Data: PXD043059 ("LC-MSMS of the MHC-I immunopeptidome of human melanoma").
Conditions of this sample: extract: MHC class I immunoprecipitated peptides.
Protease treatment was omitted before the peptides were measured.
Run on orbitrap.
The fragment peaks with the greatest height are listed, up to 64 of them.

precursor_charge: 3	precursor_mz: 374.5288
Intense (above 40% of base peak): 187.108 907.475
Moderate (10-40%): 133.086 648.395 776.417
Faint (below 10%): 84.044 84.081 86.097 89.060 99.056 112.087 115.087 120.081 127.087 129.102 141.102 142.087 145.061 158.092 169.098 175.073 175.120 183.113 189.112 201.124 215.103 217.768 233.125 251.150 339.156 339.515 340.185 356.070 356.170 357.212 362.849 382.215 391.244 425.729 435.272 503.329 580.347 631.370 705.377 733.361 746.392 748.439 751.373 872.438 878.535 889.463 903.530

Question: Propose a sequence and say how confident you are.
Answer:
1. DVGSDGRFLR (confidence 0.99)

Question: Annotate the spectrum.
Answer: 175.12 = y(1); 435.27 = y(3); 648.40 = y(5); 382.22 = y(6)^2; 425.73 = y(7)^2; 907.48 = y(8); 215.10 = b(2); 158.09 = y(1)-17; 631.37 = y(5)-17; 746.39 = y(6)-17; 889.46 = y(8)-18; 187.11 = a(2); 145.06 = internal-GS; 86.10 = imm L/I; 112.09 = imm R-17; 120.08 = imm F

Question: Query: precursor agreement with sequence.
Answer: The calculated value is m/z 374.5281, and the resulting error is +1.8 ppm.

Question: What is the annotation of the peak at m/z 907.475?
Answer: The ion y(8) accounts for m/z 907.475: the last 8 residues (GSDGRFLR), charge 1+.

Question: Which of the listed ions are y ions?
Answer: y1, y3, y5, y6, y7 and y8.

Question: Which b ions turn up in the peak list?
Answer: b2.